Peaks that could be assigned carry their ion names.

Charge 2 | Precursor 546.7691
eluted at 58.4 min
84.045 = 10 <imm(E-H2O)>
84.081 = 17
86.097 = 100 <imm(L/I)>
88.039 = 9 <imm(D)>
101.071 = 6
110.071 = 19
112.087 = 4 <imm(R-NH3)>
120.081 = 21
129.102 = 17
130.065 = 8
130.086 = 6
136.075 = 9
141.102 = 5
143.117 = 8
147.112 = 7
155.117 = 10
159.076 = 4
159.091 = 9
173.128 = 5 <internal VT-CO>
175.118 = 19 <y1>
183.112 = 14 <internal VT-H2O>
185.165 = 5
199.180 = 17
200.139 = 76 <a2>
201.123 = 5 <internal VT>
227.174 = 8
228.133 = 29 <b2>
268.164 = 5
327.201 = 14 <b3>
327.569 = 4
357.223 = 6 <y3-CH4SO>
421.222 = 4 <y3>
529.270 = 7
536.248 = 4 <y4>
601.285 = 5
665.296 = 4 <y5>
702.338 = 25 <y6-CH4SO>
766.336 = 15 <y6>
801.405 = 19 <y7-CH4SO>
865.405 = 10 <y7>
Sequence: NLVTEDVM(ox)R
Estimated confidence: 0.99
Modified residues: oxidation on M8
Formula: C44H77N13O17S
Calculated monoisotopic mass: 1091.5281 Da
Mass error: -4.1 ppm
Source protein: Glucose-6-phosphate isomerase (GPI, P06744)
Position in protein: 58-66
Residues the ladder does not order: N1-L2, V7-M8

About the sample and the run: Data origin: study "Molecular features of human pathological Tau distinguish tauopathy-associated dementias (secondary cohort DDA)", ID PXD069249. The sample analysed here came from Homo sapiens. Conditions of this sample: material: brain tissue, Brodmann area 39; extract: sarkosyl-insoluble fraction; clinical group: corticobasal degeneration. Peptides were produced with trypsin as the protease. Tandem mass spectra were obtained on Q Exactive HF by means of HCD fragmentation.